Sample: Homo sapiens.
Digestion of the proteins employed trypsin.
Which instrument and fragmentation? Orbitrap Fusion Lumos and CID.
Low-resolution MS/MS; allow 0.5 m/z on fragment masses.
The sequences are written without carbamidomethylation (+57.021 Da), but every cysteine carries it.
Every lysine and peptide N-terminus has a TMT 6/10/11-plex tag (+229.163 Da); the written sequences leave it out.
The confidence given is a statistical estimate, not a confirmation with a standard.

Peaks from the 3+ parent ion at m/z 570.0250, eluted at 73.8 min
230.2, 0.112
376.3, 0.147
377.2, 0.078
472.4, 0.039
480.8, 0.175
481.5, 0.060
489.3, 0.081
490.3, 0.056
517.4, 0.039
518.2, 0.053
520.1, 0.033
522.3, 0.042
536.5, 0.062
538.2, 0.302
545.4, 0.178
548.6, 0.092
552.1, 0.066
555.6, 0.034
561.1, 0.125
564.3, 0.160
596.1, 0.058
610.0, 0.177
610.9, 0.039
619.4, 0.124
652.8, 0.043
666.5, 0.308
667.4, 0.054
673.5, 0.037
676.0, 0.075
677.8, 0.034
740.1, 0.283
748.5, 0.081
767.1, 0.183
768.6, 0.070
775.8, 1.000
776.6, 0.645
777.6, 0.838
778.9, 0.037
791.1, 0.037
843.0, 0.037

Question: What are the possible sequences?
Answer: FLEENKIK - 99%

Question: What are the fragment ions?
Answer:
ion	m/z
y1+ +K	376.3
y2+ +I	489.3
y4++ +NK	480.8
y5++ +E	545.4
y6++ +E	610.0
y7++ +L	666.5
b3+ +FLE	619.4
b4+ +E	748.5
precursor-H2O+++	564.3

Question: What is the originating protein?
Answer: Arfaptin-2 (ARFIP2, P53365), residues 285 to 292.

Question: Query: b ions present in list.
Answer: b3 and b4.

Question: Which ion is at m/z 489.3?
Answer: The peak at m/z 489.3 comes from y2+, that is, the last 2 residues (IK), charge 1+.